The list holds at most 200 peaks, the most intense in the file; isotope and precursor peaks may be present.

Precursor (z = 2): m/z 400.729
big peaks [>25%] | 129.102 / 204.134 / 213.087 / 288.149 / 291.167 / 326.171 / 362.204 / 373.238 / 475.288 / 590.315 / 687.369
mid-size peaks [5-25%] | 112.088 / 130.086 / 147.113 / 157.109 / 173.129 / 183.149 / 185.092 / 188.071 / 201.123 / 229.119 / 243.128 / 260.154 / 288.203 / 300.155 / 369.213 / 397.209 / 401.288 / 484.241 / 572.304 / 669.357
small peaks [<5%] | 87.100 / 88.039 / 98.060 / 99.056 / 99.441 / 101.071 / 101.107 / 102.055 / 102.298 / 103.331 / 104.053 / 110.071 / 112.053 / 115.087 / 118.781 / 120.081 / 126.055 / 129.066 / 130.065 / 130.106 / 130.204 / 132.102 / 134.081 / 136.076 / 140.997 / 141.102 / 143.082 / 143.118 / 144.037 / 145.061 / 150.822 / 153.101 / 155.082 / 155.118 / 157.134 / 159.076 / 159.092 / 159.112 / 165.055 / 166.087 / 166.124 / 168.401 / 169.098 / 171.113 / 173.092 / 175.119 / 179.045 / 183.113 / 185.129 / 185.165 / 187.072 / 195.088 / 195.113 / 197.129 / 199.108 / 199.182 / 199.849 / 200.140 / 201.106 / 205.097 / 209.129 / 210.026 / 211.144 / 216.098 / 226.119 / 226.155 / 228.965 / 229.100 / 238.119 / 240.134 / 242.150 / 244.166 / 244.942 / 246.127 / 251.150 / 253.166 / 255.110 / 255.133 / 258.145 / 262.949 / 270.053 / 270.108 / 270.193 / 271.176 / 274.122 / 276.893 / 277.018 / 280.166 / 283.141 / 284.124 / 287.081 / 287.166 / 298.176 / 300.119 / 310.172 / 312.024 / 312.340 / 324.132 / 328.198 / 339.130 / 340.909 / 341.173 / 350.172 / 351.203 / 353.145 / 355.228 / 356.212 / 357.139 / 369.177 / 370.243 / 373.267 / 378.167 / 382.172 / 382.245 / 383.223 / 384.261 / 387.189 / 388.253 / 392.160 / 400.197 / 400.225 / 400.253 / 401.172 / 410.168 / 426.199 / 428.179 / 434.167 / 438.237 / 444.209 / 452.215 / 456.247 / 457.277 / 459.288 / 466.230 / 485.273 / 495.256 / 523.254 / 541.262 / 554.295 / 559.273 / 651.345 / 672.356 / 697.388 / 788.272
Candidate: IPDLASGK
Assignment confidence: 99%
Modified residues: none
Theoretical neutral mass: 799.4440 Da
Intensity explained: 61%
Backbone bonds with an ion: 7 of 7
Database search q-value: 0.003
Organism: Caenorhabditis elegans
Neutral mass: 799.443 Da
Order taken from the database: none
Fragment annotation: 687.369: y7 | 590.315: y6 | 291.167: y3 | 213.087: internal PD | 475.288: y5 | 362.204: y4 | 326.171: b3 | 129.102: y1-H2O | 204.134: y2 | 185.092: internal PD-CO | 397.209: internal PDLA | 147.113: y1 | 229.119: internal DL | 201.123: internal DL-CO | 300.155: internal DLA | 669.357: y7-H2O | 572.304: y6-H2O | 484.241: internal PDLAS | 130.086: y1-NH3 | 183.149: a2 | 185.129: internal LA | 298.176: a3 | 211.144: b2 | 457.277: y5-H2O | 387.189: internal DLAS | 541.262: internal PDLASG | 216.098: internal ASG | 157.134: internal LA-CO | 159.076: internal AS | 130.106: y1-H2O 13C | 101.107: immonium K | 173.092: y4-NH3++ | 145.061: internal SG | 88.039: immonium D

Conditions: The sample analysed here came from Caenorhabditis elegans. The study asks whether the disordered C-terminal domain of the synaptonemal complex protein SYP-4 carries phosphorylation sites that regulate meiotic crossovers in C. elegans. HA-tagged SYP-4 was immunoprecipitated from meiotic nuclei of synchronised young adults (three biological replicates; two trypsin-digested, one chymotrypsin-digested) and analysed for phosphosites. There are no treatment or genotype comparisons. Conditions of this sample: strain: syp-4::ha(ie29); gfp::cosa-1(meIs8); genotype: HA-tagged SYP-4, GFP-tagged COSA-1; material: meiotic nuclei from germline; time: young adult (48 hours after L1); medium: peptone-enriched nematode growth medium with E. coli OP50; treatment: bait: anti-HA antibody (SYP-4::HA); extract: anti-HA immunoprecipitation, in-gel digestion. Digestion was done with chymotrypsin.